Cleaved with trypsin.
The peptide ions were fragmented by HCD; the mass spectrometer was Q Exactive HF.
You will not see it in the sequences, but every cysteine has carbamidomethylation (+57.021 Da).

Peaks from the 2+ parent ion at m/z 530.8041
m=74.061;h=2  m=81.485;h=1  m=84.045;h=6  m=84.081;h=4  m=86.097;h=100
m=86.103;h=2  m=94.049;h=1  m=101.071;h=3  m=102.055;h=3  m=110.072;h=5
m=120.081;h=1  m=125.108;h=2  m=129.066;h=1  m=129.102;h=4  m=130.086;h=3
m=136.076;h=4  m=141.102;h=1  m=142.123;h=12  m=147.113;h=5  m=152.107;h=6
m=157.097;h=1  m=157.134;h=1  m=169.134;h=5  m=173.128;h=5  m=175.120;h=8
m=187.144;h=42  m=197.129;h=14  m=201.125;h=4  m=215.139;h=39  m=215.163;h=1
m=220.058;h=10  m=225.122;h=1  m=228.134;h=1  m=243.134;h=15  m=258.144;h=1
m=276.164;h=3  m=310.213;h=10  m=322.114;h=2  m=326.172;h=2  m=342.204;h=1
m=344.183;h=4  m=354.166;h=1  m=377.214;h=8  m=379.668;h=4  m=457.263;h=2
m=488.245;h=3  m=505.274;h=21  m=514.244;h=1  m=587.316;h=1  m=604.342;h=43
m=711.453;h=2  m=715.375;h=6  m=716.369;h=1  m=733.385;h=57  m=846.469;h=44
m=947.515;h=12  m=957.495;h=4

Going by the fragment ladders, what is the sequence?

In neutral form, the 2+ precursor at m/z 530.8041 has a mass of 1059.594 Da.

We read the y series from the C-terminus, starting from water plus a proton (19.018):
y1 175.120: +156.102 = R
y2 276.164: +101.044 = T
y3 377.214: +101.050 = T
y4 505.274: +128.060 = Q
y5 604.342: +99.068 = V
y6 733.385: +129.043 = E
y7 846.469: +113.084 = L/I
y8 947.515: +101.046 = T
What is left from the last y ion to MH+: 113.09 = L/I

b series, reading in from the N-terminus, initial value a proton (1.007):
b2 215.139: +214.132 = perhaps L/I + T (order unknown)
b4 457.263: +242.124 = perhaps E + L/I, or K + N (order unknown)

Sequence matched: LTIEVQTTR (theoretical mass 1059.592 Da). The masses do not tell L from I, so that choice is not read from the ladders.

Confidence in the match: almost certain
Peaks accounted for: 175.120 [y(1)] | 276.164 [y(2)] | 377.214 [y(3)] | 505.274 [y(4)] | 604.342 [y(5)] | 733.385 [y(6)] | 846.469 [y(7)] | 947.515 [y(8)] | 215.139 [b(2)] | 457.263 [b(4)] | 488.245 [y(4)-NH3] | 587.316 [y(5)-NH3] | 715.375 [y(6)-H2O] | 197.129 [b(2)-H2O] | 310.213 [b(3)-H2O] | 187.144 [a(2)] | 225.122 [int(IE-H2O)] | 228.134 [int(VQ)] | 243.134 [int(IE)] | 326.172 [int(TIE-H2O)] | 342.204 [int(IEV)] | 344.183 [int(TIE)] | 74.061 [imm(T)] | 84.045 [imm(E-H2O)] | 86.097 [imm(L/I)] | 101.071 [imm(Q)] | 102.055 [imm(E)]